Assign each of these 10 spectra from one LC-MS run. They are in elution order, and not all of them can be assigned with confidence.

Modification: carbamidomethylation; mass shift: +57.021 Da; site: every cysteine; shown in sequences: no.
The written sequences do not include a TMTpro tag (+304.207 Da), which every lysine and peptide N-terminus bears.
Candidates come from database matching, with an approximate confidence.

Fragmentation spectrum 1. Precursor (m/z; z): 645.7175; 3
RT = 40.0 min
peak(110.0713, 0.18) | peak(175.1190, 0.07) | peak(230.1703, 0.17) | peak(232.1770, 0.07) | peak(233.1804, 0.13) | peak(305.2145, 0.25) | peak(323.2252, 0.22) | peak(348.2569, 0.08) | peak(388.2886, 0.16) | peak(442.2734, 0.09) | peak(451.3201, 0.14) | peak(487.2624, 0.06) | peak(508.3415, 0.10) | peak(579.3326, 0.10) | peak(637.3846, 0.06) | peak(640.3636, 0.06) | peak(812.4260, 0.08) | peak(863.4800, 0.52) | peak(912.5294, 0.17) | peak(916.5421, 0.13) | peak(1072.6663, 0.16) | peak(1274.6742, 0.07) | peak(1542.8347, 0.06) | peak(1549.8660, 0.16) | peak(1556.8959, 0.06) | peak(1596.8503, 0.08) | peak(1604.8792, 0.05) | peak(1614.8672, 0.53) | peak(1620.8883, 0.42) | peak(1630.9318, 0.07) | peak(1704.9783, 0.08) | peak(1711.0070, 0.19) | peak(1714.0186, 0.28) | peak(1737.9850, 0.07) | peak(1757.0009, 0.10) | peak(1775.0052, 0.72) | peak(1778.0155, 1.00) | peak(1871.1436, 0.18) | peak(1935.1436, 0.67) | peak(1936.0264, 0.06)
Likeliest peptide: STFKPEEGK
Confidence: probable, 90%
Fragment ions: 451.32 y1, 508.34 y2, 637.38 y3, 863.48 y5, 640.36 b3, 1072.67 b4, 1935.14 precursor, 305.21 intact tag

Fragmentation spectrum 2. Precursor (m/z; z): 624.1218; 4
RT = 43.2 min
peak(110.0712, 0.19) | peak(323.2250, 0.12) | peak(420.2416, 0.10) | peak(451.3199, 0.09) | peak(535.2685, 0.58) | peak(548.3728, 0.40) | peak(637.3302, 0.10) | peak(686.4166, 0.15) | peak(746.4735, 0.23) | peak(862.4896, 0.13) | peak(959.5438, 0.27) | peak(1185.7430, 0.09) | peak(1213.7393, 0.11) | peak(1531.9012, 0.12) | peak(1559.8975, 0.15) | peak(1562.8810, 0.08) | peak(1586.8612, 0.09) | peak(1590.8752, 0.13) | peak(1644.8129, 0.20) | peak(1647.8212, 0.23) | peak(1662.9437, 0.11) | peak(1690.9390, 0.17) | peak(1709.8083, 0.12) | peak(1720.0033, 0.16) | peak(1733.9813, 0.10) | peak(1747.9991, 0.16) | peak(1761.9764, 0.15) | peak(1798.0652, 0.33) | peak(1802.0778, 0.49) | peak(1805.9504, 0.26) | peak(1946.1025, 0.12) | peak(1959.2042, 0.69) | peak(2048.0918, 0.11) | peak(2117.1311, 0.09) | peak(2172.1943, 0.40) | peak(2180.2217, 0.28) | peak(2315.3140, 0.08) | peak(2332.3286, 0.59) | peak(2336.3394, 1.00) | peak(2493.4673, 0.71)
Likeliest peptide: DDPYRPAKPVPTPK
Confidence: probable, 90%
Fragment ions: 451.32 y1, 548.37 y2, 746.47 y4, 1959.20 y12, 420.24 b1, 535.27 b2, 1748.00 b10, 1946.10 b12, 1720.00 a10, 2493.47 precursor

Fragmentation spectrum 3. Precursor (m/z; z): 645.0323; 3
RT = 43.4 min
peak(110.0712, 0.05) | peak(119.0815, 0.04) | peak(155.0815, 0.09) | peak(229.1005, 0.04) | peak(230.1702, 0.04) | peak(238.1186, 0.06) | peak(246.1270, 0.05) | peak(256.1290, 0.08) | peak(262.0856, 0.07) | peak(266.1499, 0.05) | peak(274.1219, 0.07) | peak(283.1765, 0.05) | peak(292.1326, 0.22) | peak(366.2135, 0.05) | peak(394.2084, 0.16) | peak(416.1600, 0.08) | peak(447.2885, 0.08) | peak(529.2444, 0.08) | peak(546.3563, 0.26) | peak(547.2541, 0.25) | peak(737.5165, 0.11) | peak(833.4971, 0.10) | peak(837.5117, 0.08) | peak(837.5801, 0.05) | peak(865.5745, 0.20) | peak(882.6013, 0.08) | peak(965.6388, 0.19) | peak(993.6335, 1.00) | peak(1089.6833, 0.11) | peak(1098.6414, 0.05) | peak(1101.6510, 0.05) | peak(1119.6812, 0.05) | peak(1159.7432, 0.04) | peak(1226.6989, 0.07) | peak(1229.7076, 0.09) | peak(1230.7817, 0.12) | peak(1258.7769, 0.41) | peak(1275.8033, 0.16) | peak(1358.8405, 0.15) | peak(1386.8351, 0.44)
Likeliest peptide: KQQPPAQPGTCI
Confidence: secure, 99%
Fragment ions: 292.13 y2, 547.25 y5, 737.52 b1, 865.57 b2, 993.63 b3, 1258.78 b6, 1386.84 b7, 274.12 y2-H2O, 529.24 y5-H2O, 837.58 a2, 965.64 a3, 1230.78 a6, 1358.84 a7, 155.08 int PG, 238.12 int PGT-H2O, 256.13 int PGT, 262.09 int TC, 266.15 int PPA, 394.21 int QPPA, 416.16 int PGTC

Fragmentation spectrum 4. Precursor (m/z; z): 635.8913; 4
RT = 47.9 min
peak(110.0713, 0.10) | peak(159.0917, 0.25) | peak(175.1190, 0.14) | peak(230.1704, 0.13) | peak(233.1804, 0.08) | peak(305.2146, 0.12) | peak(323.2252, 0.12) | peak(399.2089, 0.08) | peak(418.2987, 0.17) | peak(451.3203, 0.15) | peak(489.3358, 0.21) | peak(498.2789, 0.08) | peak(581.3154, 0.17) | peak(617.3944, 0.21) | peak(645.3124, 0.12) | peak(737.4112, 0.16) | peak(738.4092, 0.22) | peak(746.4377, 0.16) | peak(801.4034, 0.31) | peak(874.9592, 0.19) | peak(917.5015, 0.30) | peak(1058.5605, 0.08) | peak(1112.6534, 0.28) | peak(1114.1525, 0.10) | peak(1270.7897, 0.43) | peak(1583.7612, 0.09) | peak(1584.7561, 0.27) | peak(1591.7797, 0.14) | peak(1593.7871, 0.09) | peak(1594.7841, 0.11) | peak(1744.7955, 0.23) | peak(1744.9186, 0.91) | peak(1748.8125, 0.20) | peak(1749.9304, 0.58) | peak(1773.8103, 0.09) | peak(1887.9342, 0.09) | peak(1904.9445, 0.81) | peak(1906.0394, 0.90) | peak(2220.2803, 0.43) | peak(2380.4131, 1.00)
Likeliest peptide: ATEKDKVEIYK
Confidence: uncertain, 60%
Fragment ions: 451.32 y1, 305.21 intact tag

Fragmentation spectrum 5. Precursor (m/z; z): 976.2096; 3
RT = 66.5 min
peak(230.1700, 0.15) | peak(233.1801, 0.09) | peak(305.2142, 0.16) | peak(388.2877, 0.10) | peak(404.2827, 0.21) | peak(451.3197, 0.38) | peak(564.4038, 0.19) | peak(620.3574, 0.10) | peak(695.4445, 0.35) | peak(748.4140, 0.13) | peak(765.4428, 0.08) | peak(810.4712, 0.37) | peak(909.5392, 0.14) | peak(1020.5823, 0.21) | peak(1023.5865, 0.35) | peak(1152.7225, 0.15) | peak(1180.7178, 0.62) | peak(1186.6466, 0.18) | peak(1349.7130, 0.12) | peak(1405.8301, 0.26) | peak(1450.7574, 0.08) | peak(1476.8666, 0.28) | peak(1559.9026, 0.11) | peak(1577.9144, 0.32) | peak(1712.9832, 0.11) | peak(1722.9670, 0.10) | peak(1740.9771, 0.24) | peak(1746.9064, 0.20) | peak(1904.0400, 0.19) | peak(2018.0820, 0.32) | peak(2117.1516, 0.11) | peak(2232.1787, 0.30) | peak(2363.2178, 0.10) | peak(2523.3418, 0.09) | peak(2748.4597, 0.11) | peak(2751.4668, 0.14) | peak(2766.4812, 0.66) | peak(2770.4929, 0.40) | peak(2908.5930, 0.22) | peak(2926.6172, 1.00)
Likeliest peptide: VSEQKPQATYYNVDMLK
Confidence: secure, 99%
Fragment ions: 451.32 y1, 564.40 y2, 695.44 y3, 810.47 y4, 909.54 y5, 1023.59 y6, 1186.65 y7, 1349.71 y8, 1450.76 y9, 1746.91 y12, 2523.34 y16, 404.28 b1, 620.36 b3, 748.41 b4, 1180.72 b5, 1405.83 b7, 1476.87 b8, 1577.91 b9, 1740.98 b10, 1904.04 b11, 2018.08 b12, 2117.15 b13, 2232.18 b14, 2363.22 b15, 1559.90 b9-H2O, 1722.97 b10-H2O, 1152.72 a5, 1712.98 a10, 2926.62 precursor, 305.21 intact tag

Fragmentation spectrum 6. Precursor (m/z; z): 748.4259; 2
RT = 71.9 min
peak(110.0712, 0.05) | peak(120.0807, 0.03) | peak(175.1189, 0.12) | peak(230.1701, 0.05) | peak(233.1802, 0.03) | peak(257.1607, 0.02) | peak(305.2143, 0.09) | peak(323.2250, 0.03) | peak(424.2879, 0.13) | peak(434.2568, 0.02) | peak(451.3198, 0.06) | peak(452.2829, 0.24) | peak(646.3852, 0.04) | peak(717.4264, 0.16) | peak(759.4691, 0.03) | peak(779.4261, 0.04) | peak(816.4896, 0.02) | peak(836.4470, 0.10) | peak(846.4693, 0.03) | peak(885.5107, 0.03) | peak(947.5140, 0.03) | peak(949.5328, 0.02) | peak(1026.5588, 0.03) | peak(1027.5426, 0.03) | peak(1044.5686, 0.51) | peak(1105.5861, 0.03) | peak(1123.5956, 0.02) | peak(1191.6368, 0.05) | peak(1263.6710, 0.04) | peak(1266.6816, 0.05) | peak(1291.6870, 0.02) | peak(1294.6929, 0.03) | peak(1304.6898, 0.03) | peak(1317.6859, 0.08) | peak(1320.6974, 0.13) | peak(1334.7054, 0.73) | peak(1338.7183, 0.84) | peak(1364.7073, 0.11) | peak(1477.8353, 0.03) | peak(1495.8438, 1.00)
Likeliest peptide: FPTEGLSSVVR
Confidence: secure, 99%
Fragment ions: 175.12 y1, 717.43 y7, 846.47 y8, 947.51 y9, 1044.57 y10, 452.28 b1, 779.43 b4, 836.45 b5, 949.53 b6, 1123.60 b8, 257.16 y2-NH3, 1026.56 y10-H2O, 1027.54 y10-NH3, 1105.59 b8-H2O, 424.29 a1, 1495.84 precursor, 120.08 immonium F, 305.21 intact tag

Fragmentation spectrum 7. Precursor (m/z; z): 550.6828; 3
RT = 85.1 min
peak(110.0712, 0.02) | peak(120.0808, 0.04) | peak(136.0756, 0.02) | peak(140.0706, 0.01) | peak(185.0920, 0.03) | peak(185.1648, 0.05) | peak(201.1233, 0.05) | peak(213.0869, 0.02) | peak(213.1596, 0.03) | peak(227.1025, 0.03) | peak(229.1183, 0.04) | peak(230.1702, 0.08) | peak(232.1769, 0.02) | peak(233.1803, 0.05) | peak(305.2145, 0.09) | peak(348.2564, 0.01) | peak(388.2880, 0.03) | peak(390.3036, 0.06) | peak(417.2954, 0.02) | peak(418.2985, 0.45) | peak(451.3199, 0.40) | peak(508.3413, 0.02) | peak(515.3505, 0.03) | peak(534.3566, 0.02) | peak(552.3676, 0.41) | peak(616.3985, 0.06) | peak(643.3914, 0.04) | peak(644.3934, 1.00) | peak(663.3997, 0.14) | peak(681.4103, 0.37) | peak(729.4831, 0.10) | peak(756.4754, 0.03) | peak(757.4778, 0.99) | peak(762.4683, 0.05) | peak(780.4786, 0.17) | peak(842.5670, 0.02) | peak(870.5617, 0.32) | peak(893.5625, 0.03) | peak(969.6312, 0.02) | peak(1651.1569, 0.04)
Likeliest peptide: LPEILVETK
Confidence: secure, 99%
Fragment ions: 451.32 y1, 552.37 y2, 681.41 y3, 780.48 y4, 893.56 y5, 418.30 b1, 515.35 b2, 644.39 b3, 757.48 b4, 870.56 b5, 969.63 b6, 534.36 y2-H2O, 663.40 y3-H2O, 762.47 y4-H2O, 390.30 a1, 616.40 a3, 729.48 a4, 842.57 a5, 185.16 int LV-CO, 201.12 int VE-CO, 213.16 int LV, 227.10 int PE, 229.12 int VE, 305.21 intact tag

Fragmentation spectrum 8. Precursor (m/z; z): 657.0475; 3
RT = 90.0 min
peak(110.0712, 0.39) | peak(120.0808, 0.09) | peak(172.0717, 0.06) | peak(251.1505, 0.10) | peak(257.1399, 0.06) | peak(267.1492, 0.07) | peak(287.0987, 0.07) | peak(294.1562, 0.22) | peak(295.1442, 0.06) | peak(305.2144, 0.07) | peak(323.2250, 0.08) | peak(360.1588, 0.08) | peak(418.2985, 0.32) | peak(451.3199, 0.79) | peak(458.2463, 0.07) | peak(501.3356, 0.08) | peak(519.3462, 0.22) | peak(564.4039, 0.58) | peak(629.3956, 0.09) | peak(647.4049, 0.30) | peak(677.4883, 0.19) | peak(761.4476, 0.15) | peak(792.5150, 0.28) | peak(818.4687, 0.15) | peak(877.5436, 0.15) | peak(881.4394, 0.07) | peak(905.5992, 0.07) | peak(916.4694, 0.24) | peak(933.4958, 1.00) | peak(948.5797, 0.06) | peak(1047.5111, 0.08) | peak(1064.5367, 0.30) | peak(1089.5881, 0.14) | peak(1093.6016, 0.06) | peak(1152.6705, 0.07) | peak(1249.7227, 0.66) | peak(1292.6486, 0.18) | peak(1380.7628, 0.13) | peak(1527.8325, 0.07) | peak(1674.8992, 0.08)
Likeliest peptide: LTQNGDMLDLLK
Confidence: secure, 99%
Fragment ions: 451.32 y1, 564.40 y2, 677.49 y3, 792.52 y4, 905.60 y5, 418.30 b1, 519.35 b2, 647.40 b3, 761.45 b4, 818.47 b5, 933.50 b6, 1064.54 b7, 1292.65 b9, 501.34 b2-H2O, 629.40 b3-H2O, 916.47 b6-NH3, 1047.51 b7-NH3, 172.07 int NG, 287.10 int NGD, 360.16 int DML, 305.21 intact tag

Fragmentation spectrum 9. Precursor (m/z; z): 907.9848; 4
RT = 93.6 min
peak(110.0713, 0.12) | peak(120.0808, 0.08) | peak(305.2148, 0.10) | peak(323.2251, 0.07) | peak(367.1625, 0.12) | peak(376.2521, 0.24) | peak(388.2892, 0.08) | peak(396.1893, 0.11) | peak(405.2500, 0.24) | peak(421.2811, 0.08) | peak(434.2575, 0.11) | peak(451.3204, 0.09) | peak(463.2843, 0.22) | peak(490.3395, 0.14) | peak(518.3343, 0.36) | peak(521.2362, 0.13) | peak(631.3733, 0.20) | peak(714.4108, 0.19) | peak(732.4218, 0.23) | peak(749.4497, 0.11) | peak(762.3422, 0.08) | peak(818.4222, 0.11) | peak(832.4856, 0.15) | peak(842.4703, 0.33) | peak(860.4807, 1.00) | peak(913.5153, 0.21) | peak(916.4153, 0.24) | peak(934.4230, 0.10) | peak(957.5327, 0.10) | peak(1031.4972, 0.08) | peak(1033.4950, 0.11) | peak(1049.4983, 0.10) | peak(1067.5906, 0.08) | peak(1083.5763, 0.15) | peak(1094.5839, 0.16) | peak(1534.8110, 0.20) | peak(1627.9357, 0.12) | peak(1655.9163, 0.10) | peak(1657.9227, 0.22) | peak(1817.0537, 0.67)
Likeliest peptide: EPTGESSGMQLLEKPELTPLGIFYNNR
Confidence: uncertain, 60%
Fragment ions: 434.26 b1, 818.42 b5, 1049.50 b8, 1031.50 b8-H2O, 120.08 immonium F, 305.21 intact tag

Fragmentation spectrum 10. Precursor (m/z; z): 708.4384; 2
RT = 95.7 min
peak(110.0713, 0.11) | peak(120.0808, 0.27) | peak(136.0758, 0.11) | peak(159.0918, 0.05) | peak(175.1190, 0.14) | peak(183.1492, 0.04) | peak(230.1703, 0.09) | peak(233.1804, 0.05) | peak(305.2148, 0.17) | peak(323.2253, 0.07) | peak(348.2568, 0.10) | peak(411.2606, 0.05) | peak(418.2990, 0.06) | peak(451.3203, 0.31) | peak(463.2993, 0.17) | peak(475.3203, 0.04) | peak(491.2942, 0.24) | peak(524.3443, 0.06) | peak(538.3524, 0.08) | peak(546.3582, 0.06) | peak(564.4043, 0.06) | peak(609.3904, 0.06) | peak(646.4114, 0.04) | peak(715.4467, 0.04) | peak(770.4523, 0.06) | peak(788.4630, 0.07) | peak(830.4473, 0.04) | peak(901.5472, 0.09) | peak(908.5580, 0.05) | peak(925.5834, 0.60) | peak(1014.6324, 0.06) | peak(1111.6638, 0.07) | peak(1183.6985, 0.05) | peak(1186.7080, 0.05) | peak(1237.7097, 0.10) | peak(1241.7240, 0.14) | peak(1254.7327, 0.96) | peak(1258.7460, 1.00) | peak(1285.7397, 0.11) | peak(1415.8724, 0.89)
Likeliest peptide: WPLSLIINR
Confidence: secure, 99%
Fragment ions: 175.12 y1, 715.45 y6, 925.58 y8, 463.30 y8++, 491.29 b1, 788.46 b4, 901.55 b5, 1014.63 b6, 908.56 y8-NH3, 770.45 b4-H2O, 1415.87 precursor, 411.26 int PLSL, 524.34 int PLSLI, 159.09 immonium W, 305.21 intact tag

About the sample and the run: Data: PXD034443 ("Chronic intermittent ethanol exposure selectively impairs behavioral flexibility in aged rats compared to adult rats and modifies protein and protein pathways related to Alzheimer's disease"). Sample: Rattus norvegicus. Sample details: material: hippocampus; time: aged (70 weeks old at start); tmt mix: ethanol gavage and water gavage rats; fraction: 8. The peptides result from digestion with trypsin. The peptides were measured on Q Exactive HF.